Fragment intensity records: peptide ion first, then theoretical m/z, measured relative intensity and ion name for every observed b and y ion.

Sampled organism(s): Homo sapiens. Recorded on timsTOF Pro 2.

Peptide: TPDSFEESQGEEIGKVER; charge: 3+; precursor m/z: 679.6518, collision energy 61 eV
BEGIN PEAKS
- m/z:175.119 | y:1.00 | assignment:y1
- m/z:304.162 | y:0.65 | assignment:y2
- m/z:314.135 | y:0.32 | assignment:b3
- m/z:403.230 | y:0.62 | assignment:y3
- m/z:415.740 | y:0.62 | assignment:y7²⁺
- m/z:531.325 | y:0.44 | assignment:y4
- m/z:588.346 | y:0.82 | assignment:y5
- m/z:677.278 | y:0.35 | assignment:b6
- m/z:701.430 | y:0.32 | assignment:y6
- m/z:806.320 | y:0.41 | assignment:b7
- m/z:830.473 | y:0.65 | assignment:y7
- m/z:893.352 | y:0.31 | assignment:b8
- m/z:959.516 | y:0.08 | assignment:y8
- m/z:1016.537 | y:0.45 | assignment:y9
- m/z:1078.432 | y:0.25 | assignment:b10
- m/z:1231.628 | y:0.32 | assignment:y11
- m/z:1360.670 | y:0.07 | assignment:y12
- m/z:1489.713 | y:0.42 | assignment:y13
END PEAKS

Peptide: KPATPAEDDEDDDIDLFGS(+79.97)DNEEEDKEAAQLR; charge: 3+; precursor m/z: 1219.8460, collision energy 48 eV
BEGIN PEAKS
- m/z:175.119 | y:0.70 | assignment:y1
- m/z:226.155 | y:0.73 | assignment:b2
- m/z:288.203 | y:0.30 | assignment:y2
- m/z:297.192 | y:0.27 | assignment:b3
- m/z:398.240 | y:1.00 | assignment:b4
- m/z:408.240 | y:0.44 | assignment:y7²⁺
- m/z:416.262 | y:0.34 | assignment:y3
- m/z:463.217 | y:0.26 | assignment:b9²⁺
- m/z:465.754 | y:0.26 | assignment:y8²⁺
- m/z:487.299 | y:0.91 | assignment:y4
- m/z:495.293 | y:0.29 | assignment:b5
- m/z:527.738 | y:0.37 | assignment:b10²⁺
- m/z:530.275 | y:0.32 | assignment:y9²⁺
- m/z:558.336 | y:0.97 | assignment:y5
- m/z:566.330 | y:0.32 | assignment:b6
- m/z:585.251 | y:0.09 | assignment:b11²⁺
- m/z:594.796 | y:0.45 | assignment:y10²⁺
- m/z:642.765 | y:0.40 | assignment:b12²⁺
- m/z:659.318 | y:0.37 | assignment:y11²⁺
- m/z:687.378 | y:0.35 | assignment:y6
- m/z:695.372 | y:0.49 | assignment:b7
- m/z:700.278 | y:0.56 | assignment:b13²⁺
- m/z:716.339 | y:0.41 | assignment:y12²⁺
- m/z:756.820 | y:0.18 | assignment:b14²⁺
- m/z:773.853 | y:0.78 | assignment:y13²⁺
- m/z:810.399 | y:0.18 | assignment:b8
- m/z:814.334 | y:0.47 | assignment:b15²⁺
- m/z:815.473 | y:0.87 | assignment:y7
- m/z:857.352 | y:0.30 | assignment:y14²⁺
- m/z:870.876 | y:0.22 | assignment:b16²⁺
- m/z:925.426 | y:0.33 | assignment:b9
- m/z:930.500 | y:0.58 | assignment:y8
- m/z:959.397 | y:0.32 | assignment:y16²⁺
- m/z:1054.469 | y:0.28 | assignment:b10
- m/z:1059.543 | y:0.44 | assignment:y9
- m/z:1169.496 | y:0.39 | assignment:b11
- m/z:1187.508 | y:0.48 | assignment:y20²⁺
- m/z:1188.585 | y:0.50 | assignment:y10
- m/z:1284.523 | y:0.26 | assignment:b12
- m/z:1317.628 | y:0.53 | assignment:y11
- m/z:1364.519 | y:0.28 | assignment:b24²⁺
- m/z:1367.056 | y:0.25 | assignment:y23²⁺
- m/z:1399.550 | y:0.32 | assignment:b13
- m/z:1431.671 | y:0.26 | assignment:y12
- m/z:1512.634 | y:0.18 | assignment:b14
- m/z:1546.698 | y:0.14 | assignment:y13
- m/z:1582.123 | y:0.43 | assignment:y27²⁺
- m/z:1621.638 | y:0.26 | assignment:b29²⁺
- m/z:1627.661 | y:0.33 | assignment:b15
- m/z:1630.649 | y:0.28 | assignment:y28²⁺
- m/z:1716.692 | y:0.28 | assignment:y30²⁺
- m/z:1740.745 | y:0.26 | assignment:b16
- m/z:1770.718 | y:0.09 | assignment:y15
- m/z:1887.813 | y:0.04 | assignment:b17
- m/z:1944.834 | y:0.30 | assignment:b18
END PEAKS

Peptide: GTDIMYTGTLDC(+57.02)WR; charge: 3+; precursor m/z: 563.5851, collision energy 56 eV
BEGIN PEAKS
- m/z:274.103 | y:0.93 | assignment:b3
- m/z:361.198 | y:0.70 | assignment:y2
- m/z:454.208 | y:0.62 | assignment:y7²⁺
- m/z:521.229 | y:0.98 | assignment:y3
- m/z:636.256 | y:0.49 | assignment:y4
- m/z:749.340 | y:1.00 | assignment:y5
- m/z:782.339 | y:0.58 | assignment:b7
- m/z:907.409 | y:0.59 | assignment:y7
END PEAKS

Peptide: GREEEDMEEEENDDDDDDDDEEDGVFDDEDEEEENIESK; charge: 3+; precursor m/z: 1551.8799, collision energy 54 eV
BEGIN PEAKS
- m/z:147.113 | y:0.50 | assignment:y1
- m/z:343.172 | y:0.48 | assignment:b3
- m/z:363.187 | y:1.00 | assignment:y3
- m/z:472.215 | y:0.31 | assignment:b4
- m/z:476.271 | y:0.55 | assignment:y4
- m/z:590.314 | y:0.25 | assignment:y5
- m/z:601.258 | y:0.55 | assignment:b5
- m/z:682.251 | y:0.12 | assignment:b11²⁺
- m/z:716.285 | y:0.35 | assignment:b6
- m/z:719.357 | y:0.25 | assignment:y6
- m/z:733.294 | y:0.19 | assignment:y12²⁺
- m/z:847.325 | y:0.23 | assignment:b7
- m/z:848.400 | y:0.45 | assignment:y7
- m/z:864.342 | y:0.35 | assignment:y14²⁺
- m/z:976.368 | y:0.47 | assignment:b8
- m/z:977.442 | y:0.50 | assignment:y8
- m/z:999.900 | y:0.30 | assignment:y17²⁺
- m/z:1064.422 | y:0.20 | assignment:y18²⁺
- m/z:1105.410 | y:0.39 | assignment:b9
- m/z:1106.485 | y:0.25 | assignment:y9
- m/z:1141.867 | y:0.05 | assignment:b19²⁺
- m/z:1186.456 | y:0.12 | assignment:y20²⁺
- m/z:1199.381 | y:0.38 | assignment:b20²⁺
- m/z:1221.512 | y:0.37 | assignment:y10
- m/z:1234.453 | y:0.38 | assignment:b10
- m/z:1263.902 | y:0.05 | assignment:b21²⁺
- m/z:1328.423 | y:0.45 | assignment:b22²⁺
- m/z:1350.554 | y:0.28 | assignment:y11
- m/z:1363.495 | y:0.73 | assignment:b11
- m/z:1385.937 | y:0.48 | assignment:b23²⁺
- m/z:1414.447 | y:0.21 | assignment:b24²⁺
- m/z:1416.510 | y:0.30 | assignment:y24²⁺
- m/z:1463.982 | y:0.22 | assignment:b25²⁺
- m/z:1465.581 | y:0.30 | assignment:y12
- m/z:1477.538 | y:0.23 | assignment:b12
- m/z:1531.537 | y:0.16 | assignment:y26²⁺
- m/z:1537.516 | y:0.41 | assignment:b26²⁺
- m/z:1580.608 | y:0.48 | assignment:y13
- m/z:1589.051 | y:0.22 | assignment:y27²⁺
- m/z:1592.565 | y:0.10 | assignment:b13
- m/z:1652.543 | y:0.10 | assignment:b28²⁺
- m/z:1707.592 | y:0.20 | assignment:b14
- m/z:1710.594 | y:0.38 | assignment:y29²⁺
- m/z:1717.064 | y:0.17 | assignment:b29²⁺
- m/z:1727.677 | y:0.25 | assignment:y14
- m/z:1775.115 | y:0.34 | assignment:y30²⁺
- m/z:1822.619 | y:0.04 | assignment:b15
- m/z:1826.745 | y:0.20 | assignment:y15
- m/z:1839.636 | y:0.26 | assignment:y31²⁺
- m/z:1883.766 | y:0.29 | assignment:y16
- m/z:1904.157 | y:0.25 | assignment:y32²⁺
- m/z:1937.646 | y:0.25 | assignment:b16
- m/z:1969.678 | y:0.25 | assignment:y33²⁺
- m/z:1998.793 | y:0.30 | assignment:y17
END PEAKS

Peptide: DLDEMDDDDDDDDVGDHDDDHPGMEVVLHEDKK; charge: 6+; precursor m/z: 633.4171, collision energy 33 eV
BEGIN PEAKS
- m/z:147.113 | y:1.00 | assignment:y1
- m/z:229.118 | y:0.87 | assignment:b2
- m/z:275.208 | y:0.18 | assignment:y2
- m/z:344.145 | y:0.46 | assignment:b3
- m/z:519.277 | y:0.39 | assignment:y4
- m/z:656.336 | y:0.40 | assignment:y5
- m/z:769.420 | y:0.50 | assignment:y6
- m/z:1284.662 | y:0.56 | assignment:y11
END PEAKS

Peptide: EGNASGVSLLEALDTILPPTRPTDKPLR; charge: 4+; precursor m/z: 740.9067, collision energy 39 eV
BEGIN PEAKS
- m/z:175.119 | y:0.72 | assignment:y1
- m/z:187.071 | y:0.60 | assignment:b2
- m/z:301.114 | y:0.66 | assignment:b3
- m/z:372.151 | y:0.64 | assignment:b4
- m/z:385.256 | y:0.49 | assignment:y3
- m/z:413.743 | y:0.38 | assignment:y7²⁺
- m/z:459.183 | y:0.16 | assignment:b5
- m/z:513.351 | y:0.64 | assignment:y4
- m/z:615.273 | y:0.34 | assignment:b7
- m/z:639.370 | y:1.00 | assignment:y11²⁺
- m/z:702.305 | y:0.21 | assignment:b8
- m/z:729.425 | y:0.83 | assignment:y6
- m/z:802.978 | y:0.08 | assignment:y14²⁺
- m/z:815.389 | y:0.18 | assignment:b9
- m/z:826.478 | y:0.70 | assignment:y7
- m/z:917.033 | y:0.08 | assignment:y16²⁺
- m/z:952.552 | y:0.54 | assignment:y17²⁺
- m/z:1128.553 | y:0.24 | assignment:b12
- m/z:1277.732 | y:0.09 | assignment:y11
- m/z:1330.753 | y:0.35 | assignment:y25²⁺
- m/z:1393.750 | y:0.48 | assignment:b27²⁺
END PEAKS

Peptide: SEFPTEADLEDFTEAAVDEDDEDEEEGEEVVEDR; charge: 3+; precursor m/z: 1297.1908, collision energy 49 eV
BEGIN PEAKS
- m/z:175.119 | y:0.21 | assignment:y1
- m/z:419.188 | y:0.98 | assignment:y3
- m/z:518.257 | y:0.87 | assignment:y4
- m/z:531.241 | y:0.75 | assignment:y9²⁺
- m/z:562.251 | y:0.27 | assignment:b5
- m/z:617.325 | y:1.00 | assignment:y5
- m/z:691.293 | y:0.73 | assignment:b6
- m/z:746.368 | y:0.48 | assignment:y6
- m/z:762.330 | y:0.91 | assignment:b7
- m/z:877.357 | y:0.24 | assignment:b8
- m/z:932.432 | y:0.39 | assignment:y8
- m/z:990.441 | y:0.53 | assignment:b9
- m/z:1061.475 | y:0.80 | assignment:y9
- m/z:1119.484 | y:0.31 | assignment:b10
- m/z:1190.517 | y:0.38 | assignment:y10
- m/z:1234.511 | y:0.78 | assignment:b11
- m/z:1319.560 | y:0.11 | assignment:y11
- m/z:1434.587 | y:0.15 | assignment:y12
- m/z:1563.629 | y:0.61 | assignment:y13
- m/z:1564.621 | y:0.35 | assignment:y27²⁺
- m/z:1678.656 | y:0.48 | assignment:y14
- m/z:1682.707 | y:0.62 | assignment:b15
- m/z:1753.744 | y:0.55 | assignment:b16
- m/z:1793.683 | y:0.24 | assignment:y15
- m/z:1922.726 | y:0.32 | assignment:y16
END PEAKS

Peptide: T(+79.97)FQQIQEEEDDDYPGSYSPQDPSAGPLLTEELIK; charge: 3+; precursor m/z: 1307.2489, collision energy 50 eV
BEGIN PEAKS
- m/z:147.113 | y:1.00 | assignment:y1
- m/z:373.281 | y:0.20 | assignment:y3
- m/z:502.324 | y:0.18 | assignment:y4
- m/z:528.321 | y:0.19 | assignment:y9²⁺
- m/z:631.366 | y:0.12 | assignment:y5
- m/z:684.393 | y:0.23 | assignment:y13²⁺
- m/z:732.414 | y:0.37 | assignment:y6
- m/z:826.349 | y:0.06 | assignment:b6
- m/z:845.498 | y:0.16 | assignment:y7
- m/z:854.462 | y:0.06 | assignment:y16²⁺
- m/z:958.582 | y:0.06 | assignment:y8
- m/z:1055.635 | y:0.17 | assignment:y9
- m/z:1100.063 | y:0.18 | assignment:y21²⁺
- m/z:1112.656 | y:0.26 | assignment:y10
- m/z:1183.693 | y:0.12 | assignment:y11
- m/z:1270.725 | y:0.20 | assignment:y12
- m/z:1296.621 | y:0.08 | assignment:y24²⁺
- m/z:1367.778 | y:0.29 | assignment:y13
- m/z:1443.531 | y:0.06 | assignment:b11
- m/z:1482.805 | y:0.14 | assignment:y14
- m/z:1547.699 | y:0.13 | assignment:y28²⁺
- m/z:1558.558 | y:0.02 | assignment:b12
- m/z:1610.864 | y:0.06 | assignment:y15
- m/z:1707.916 | y:0.13 | assignment:y16
END PEAKS

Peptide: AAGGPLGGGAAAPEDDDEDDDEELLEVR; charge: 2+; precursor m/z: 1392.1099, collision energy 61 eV
BEGIN PEAKS
- m/z:175.119 | y:1.00 | assignment:y1
- m/z:403.230 | y:0.49 | assignment:y3
- m/z:516.314 | y:0.71 | assignment:y4
- m/z:524.283 | y:0.38 | assignment:b7
- m/z:581.304 | y:0.52 | assignment:b8
- m/z:629.398 | y:0.57 | assignment:y5
- m/z:638.326 | y:0.71 | assignment:b9
- m/z:758.441 | y:0.23 | assignment:y6
- m/z:851.437 | y:0.42 | assignment:b12
- m/z:887.483 | y:0.11 | assignment:y7
- m/z:1307.586 | y:0.73 | assignment:b16
- m/z:1835.730 | y:0.36 | assignment:y15
- m/z:1932.783 | y:0.25 | assignment:y16
END PEAKS

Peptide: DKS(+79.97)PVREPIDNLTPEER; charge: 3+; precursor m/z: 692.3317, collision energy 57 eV
BEGIN PEAKS
- m/z:175.119 | y:0.15 | assignment:y1
- m/z:244.129 | y:0.62 | assignment:b2
- m/z:265.632 | y:0.32 | assignment:y4²⁺
- m/z:304.162 | y:0.58 | assignment:y2
- m/z:316.156 | y:0.19 | assignment:y5²⁺
- m/z:382.179 | y:0.16 | assignment:b6²⁺
- m/z:411.128 | y:0.20 | assignment:b3
- m/z:433.204 | y:0.14 | assignment:y3
- m/z:446.700 | y:0.16 | assignment:b7²⁺
- m/z:495.226 | y:0.15 | assignment:b8²⁺
- m/z:530.257 | y:1.00 | assignment:y4
- m/z:551.768 | y:0.17 | assignment:b9²⁺
- m/z:609.282 | y:0.14 | assignment:b10²⁺
- m/z:631.305 | y:0.53 | assignment:y5
- m/z:666.303 | y:0.18 | assignment:b11²⁺
- m/z:722.845 | y:0.18 | assignment:b12²⁺
- m/z:734.873 | y:0.35 | assignment:y12²⁺
- m/z:744.389 | y:0.19 | assignment:y6
- m/z:763.350 | y:0.18 | assignment:b6
- m/z:773.369 | y:0.14 | assignment:b13²⁺
- m/z:784.407 | y:0.22 | assignment:y13²⁺
- m/z:832.934 | y:0.63 | assignment:y14²⁺
- m/z:858.432 | y:0.45 | assignment:y7
- m/z:886.417 | y:0.09 | assignment:b15²⁺
- m/z:892.392 | y:0.08 | assignment:b7
- m/z:916.433 | y:0.12 | assignment:y15²⁺
- m/z:973.458 | y:0.16 | assignment:y8
- m/z:989.445 | y:0.09 | assignment:b8
- m/z:1086.543 | y:0.13 | assignment:y9
- m/z:1102.529 | y:0.02 | assignment:b9
- m/z:1183.595 | y:0.17 | assignment:y10
- m/z:1217.556 | y:0.13 | assignment:b10
- m/z:1331.599 | y:0.03 | assignment:b11
- m/z:1444.683 | y:0.12 | assignment:b12
END PEAKS

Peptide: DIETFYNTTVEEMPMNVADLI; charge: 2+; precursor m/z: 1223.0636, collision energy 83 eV
BEGIN PEAKS
- m/z:229.118 | y:0.34 | assignment:b2
- m/z:245.186 | y:0.38 | assignment:y2
- m/z:358.161 | y:0.42 | assignment:b3
- m/z:360.213 | y:0.32 | assignment:y3
- m/z:431.250 | y:0.36 | assignment:y4
- m/z:459.209 | y:0.37 | assignment:b4
- m/z:530.318 | y:0.27 | assignment:y5
- m/z:606.277 | y:0.57 | assignment:b5
- m/z:644.361 | y:0.25 | assignment:y6
- m/z:769.340 | y:0.41 | assignment:b6
- m/z:872.455 | y:0.99 | assignment:y8
- m/z:883.383 | y:0.35 | assignment:b7
- m/z:984.431 | y:1.00 | assignment:b8
- m/z:1003.495 | y:0.58 | assignment:y9
- m/z:1085.479 | y:0.48 | assignment:b9
- m/z:1132.538 | y:0.06 | assignment:y10
- m/z:1184.547 | y:0.35 | assignment:b10
- m/z:1261.580 | y:0.22 | assignment:y11
- m/z:1313.590 | y:0.06 | assignment:b11
- m/z:1360.649 | y:0.15 | assignment:y12
- m/z:1442.632 | y:0.30 | assignment:b12
- m/z:1461.696 | y:0.19 | assignment:y13
- m/z:1573.673 | y:0.27 | assignment:b13
- m/z:1670.725 | y:0.21 | assignment:b14
- m/z:1676.787 | y:0.25 | assignment:y15
- m/z:1801.766 | y:0.19 | assignment:b15
- m/z:1839.850 | y:0.15 | assignment:y16
- m/z:1986.919 | y:0.07 | assignment:y17
END PEAKS

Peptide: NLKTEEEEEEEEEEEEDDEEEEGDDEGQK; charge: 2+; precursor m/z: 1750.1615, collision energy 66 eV
BEGIN PEAKS
- m/z:461.235 | y:0.79 | assignment:y4
- m/z:576.262 | y:0.68 | assignment:y5
- m/z:586.320 | y:0.67 | assignment:b5
- m/z:691.289 | y:1.00 | assignment:y6
- m/z:715.362 | y:0.35 | assignment:b6
- m/z:748.311 | y:0.78 | assignment:y7
- m/z:1006.396 | y:0.40 | assignment:y9
- m/z:1135.439 | y:0.71 | assignment:y10
- m/z:1231.532 | y:0.71 | assignment:b10
- m/z:1264.481 | y:0.62 | assignment:y11
- m/z:1379.508 | y:0.36 | assignment:y12
- m/z:1494.535 | y:0.28 | assignment:y13
- m/z:1618.660 | y:0.31 | assignment:b13
- m/z:1747.703 | y:0.49 | assignment:b14
- m/z:1881.663 | y:0.12 | assignment:y16
END PEAKS